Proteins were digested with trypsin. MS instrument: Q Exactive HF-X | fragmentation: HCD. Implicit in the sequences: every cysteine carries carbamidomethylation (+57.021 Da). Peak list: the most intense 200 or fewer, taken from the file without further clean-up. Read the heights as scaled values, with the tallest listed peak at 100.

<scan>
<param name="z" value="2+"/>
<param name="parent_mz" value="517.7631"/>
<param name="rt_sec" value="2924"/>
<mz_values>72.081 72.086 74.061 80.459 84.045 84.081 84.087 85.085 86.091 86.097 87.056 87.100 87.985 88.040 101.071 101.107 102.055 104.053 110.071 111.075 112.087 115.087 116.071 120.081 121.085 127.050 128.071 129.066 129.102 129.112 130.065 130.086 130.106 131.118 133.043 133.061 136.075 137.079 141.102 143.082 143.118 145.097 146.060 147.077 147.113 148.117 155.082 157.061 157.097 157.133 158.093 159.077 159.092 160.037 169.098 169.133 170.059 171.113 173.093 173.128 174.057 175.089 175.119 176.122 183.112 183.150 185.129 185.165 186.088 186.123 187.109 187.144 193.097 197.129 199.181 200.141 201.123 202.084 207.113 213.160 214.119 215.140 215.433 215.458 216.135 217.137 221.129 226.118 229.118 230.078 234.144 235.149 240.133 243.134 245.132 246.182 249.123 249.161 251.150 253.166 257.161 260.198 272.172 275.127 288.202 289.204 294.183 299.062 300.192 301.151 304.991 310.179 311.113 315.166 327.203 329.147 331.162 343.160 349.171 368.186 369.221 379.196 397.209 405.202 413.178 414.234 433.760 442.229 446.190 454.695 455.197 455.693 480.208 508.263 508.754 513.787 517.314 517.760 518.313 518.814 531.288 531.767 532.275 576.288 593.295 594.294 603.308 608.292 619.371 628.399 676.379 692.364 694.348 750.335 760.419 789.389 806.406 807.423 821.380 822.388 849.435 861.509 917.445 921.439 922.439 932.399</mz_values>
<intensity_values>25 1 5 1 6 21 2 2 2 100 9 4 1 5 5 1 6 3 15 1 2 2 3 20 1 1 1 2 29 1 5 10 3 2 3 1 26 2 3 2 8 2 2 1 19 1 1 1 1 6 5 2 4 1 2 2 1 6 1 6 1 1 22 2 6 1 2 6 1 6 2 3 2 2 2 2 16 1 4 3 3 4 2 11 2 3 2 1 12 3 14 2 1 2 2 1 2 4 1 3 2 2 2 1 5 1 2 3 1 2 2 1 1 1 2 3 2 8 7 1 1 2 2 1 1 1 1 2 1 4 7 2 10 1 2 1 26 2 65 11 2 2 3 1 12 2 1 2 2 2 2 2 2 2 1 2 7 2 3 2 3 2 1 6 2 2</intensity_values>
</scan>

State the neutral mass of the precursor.
In daltons, 1033.512, from (m/z − 1.00728) × 2.

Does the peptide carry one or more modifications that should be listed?
None to report.

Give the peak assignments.
* 86.097 = imm. L/I
* 129.102 = y1-H2O
* 72.081 = imm. V
* 84.081 = imm. K-NH3
* 147.113 = y1
* 201.123 = a2
* 234.144 = y2
* 593.295 = y5
* 229.118 = b2
* 480.208 = y4
* 130.086 = y1-NH3
* 87.056 = imm. N
* 343.160 = b3
* 806.406 = y7
* 349.171 = y3
* 185.165 = VL-CO internal
* 921.439 = y8
* 186.123 = NV-CO internal
* 88.040 = imm. D
* 87.100 = imm. L/I isotope
* 329.147 = DNV internal
* 104.053 = imm. M
* 217.137 = LM-CO internal
* 214.119 = NV internal
* 213.160 = VL internal
* 230.078 = DN internal
* 922.439 = y8 isotope
* 245.132 = LM internal
* 327.203 = NVL internal
* 216.135 = y2-H2O
* 331.162 = y3-H2O
* 517.760 = precursor 2+
* 508.754 = precursor-H2O 2+
* 594.294 = y5 isotope
* 692.364 = y6
* 85.085 = imm. K-NH3 isotope
* 235.149 = y2 isotope
* 442.229 = b4
* 101.107 = imm. K
* 315.166 = a3
* 148.117 = y1 isotope
* 414.234 = a4

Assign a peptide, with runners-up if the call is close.
LDNVLMDSK (99%)

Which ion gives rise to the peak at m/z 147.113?
At m/z 147.113: y1, corresponding to the last residue (K), charge 1+.

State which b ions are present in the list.
b2, b3 and b4.